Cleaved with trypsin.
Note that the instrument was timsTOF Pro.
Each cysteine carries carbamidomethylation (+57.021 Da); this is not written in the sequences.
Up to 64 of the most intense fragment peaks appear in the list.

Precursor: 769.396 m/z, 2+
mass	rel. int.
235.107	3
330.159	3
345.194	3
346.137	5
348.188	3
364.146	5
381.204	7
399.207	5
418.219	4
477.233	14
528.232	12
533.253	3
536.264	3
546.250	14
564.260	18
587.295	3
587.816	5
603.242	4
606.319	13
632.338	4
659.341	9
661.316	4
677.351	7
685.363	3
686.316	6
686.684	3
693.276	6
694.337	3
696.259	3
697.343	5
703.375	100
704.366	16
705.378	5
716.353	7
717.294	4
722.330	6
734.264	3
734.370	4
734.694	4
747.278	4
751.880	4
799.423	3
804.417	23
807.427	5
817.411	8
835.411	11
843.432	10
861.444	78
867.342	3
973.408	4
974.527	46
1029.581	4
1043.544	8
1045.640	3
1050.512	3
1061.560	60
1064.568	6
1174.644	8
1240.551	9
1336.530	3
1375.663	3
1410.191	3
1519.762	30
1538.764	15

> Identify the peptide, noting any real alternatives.
FSEISLGTPPQSFK (confidence 0.99)

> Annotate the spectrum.
ion	m/z
y(5)	606.319
y(6)	703.375
y(7)	804.417
y(8)	861.444
y(9)	974.527
y(10)	1061.560
y(11)	1174.644
b(2)	235.107
b(3)	364.146
b(4)	477.233
b(5)	564.260
b(6)	677.351
b(7)	734.370
b(8)	835.411
y(6)-H2O	685.363
y(8)-H2O	843.432
y(10)-H2O	1043.544
b(3)-H2O	346.137
b(5)-H2O	546.250
b(6)-H2O	659.341
b(7)-H2O	716.353
b(8)-H2O	817.411
a(8)	807.427

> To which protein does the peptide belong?
Peptidase A1 domain-containing protein (PDIGIT_LOCUS8039, A0A9W4UGL7), residues 36 to 49.